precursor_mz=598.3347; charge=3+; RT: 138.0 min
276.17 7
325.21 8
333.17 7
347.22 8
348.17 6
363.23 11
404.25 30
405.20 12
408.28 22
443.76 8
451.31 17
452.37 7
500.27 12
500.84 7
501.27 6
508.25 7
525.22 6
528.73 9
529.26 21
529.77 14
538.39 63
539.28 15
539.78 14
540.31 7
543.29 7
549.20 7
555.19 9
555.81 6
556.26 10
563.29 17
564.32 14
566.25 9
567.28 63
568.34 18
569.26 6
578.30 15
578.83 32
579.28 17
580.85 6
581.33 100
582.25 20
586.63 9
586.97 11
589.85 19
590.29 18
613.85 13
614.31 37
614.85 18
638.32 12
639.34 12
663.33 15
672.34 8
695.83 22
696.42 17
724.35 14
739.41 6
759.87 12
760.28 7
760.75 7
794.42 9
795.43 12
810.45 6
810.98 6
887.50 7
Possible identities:
- (+304.21)-YSALFLGVAYGATR (confidence 90%)
Monoisotopic mass: 1791.9844 Da | Precursor error: -1.2 ppm | Share of listed intensity explained: 27% | Cleavages seen: 10 of 13 | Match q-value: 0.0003 | Taxon: Homo sapiens | Order not shown by the fragments: A3-L4, F5-L6, T13-R14
Matched peaks: y5 at 567.28, b9++ at 614.31, b8++ at 578.83, y4 at 404.25, y5 isotope at 568.34, y13++ at 663.33, y6 at 638.32, b2 at 555.19, y8 at 794.42, b7++ at 528.73, y3 at 347.22, y2 at 276.17, y5-H2O at 549.20, b4 at 739.41

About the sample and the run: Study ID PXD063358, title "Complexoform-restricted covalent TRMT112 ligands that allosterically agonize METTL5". The material is from Homo sapiens. Conditions of this sample: strain: Ramos; material: cells; extract: streptavidin enrichment of probe-labelled proteins (protein-directed ABPP); method: TMT multiplex, MS3, Orbitrap; multiplexed conditions: DMSO or competitors FWG-1A, FWG-1B, FWG-2A, FWG-2B (50 µM, 3 h) followed by alkyne probes FWG-3A, FWG-3B, FWG-4A, FWG-4B (10 µM, 1 h); fraction: 03. The digesting enzyme was trypsin. The fragments were produced by CID. Low-resolution MS/MS; allow 0.5 m/z on fragment masses.